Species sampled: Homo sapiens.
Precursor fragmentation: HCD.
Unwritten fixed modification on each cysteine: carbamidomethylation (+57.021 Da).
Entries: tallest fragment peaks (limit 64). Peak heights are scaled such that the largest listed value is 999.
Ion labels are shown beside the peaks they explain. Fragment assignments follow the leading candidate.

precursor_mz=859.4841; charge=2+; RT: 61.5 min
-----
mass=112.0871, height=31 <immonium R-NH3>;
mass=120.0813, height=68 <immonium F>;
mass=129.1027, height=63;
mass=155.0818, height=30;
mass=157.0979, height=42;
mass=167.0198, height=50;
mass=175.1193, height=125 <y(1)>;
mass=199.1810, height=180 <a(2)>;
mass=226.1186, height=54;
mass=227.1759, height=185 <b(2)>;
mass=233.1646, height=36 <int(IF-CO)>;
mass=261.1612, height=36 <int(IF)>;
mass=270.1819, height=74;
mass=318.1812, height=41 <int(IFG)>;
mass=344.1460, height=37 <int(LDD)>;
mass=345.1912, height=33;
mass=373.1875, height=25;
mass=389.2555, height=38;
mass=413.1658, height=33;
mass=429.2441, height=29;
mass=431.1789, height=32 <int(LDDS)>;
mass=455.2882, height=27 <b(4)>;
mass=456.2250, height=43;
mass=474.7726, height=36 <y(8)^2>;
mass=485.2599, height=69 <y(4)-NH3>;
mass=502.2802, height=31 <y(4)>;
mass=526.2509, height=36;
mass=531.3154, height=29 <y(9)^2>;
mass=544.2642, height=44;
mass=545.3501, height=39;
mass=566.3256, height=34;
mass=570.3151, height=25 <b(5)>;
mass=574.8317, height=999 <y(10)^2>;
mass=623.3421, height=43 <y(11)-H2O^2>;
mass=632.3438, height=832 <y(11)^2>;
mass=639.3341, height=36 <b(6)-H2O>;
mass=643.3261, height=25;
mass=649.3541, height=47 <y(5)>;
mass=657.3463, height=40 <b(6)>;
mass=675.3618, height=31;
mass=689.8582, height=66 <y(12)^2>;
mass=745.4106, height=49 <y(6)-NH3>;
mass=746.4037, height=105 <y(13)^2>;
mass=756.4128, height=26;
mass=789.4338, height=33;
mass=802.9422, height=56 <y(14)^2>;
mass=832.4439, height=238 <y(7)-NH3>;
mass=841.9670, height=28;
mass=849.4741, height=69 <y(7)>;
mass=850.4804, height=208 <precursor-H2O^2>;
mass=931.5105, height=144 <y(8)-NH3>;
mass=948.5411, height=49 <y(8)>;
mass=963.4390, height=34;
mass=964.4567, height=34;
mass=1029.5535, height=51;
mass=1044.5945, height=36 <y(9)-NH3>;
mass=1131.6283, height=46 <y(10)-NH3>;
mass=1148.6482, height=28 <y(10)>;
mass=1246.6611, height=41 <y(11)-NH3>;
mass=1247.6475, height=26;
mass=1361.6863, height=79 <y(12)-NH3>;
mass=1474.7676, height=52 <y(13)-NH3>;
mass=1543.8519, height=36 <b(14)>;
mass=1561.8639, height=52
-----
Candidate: LLLDDSLVSIFGNRR
Estimated confidence: 99%
Mods: none; Error: +0.8 ppm; Matched intensity: 81%; Bonds covered: 11 of 14; From protein: Peroxiredoxin-5, mitochondrial (PRDX5, P30044); Protein positions: 163-177; Observed mass: 1716.954 Da; Order not shown by the fragments: S9-I10, G12-R14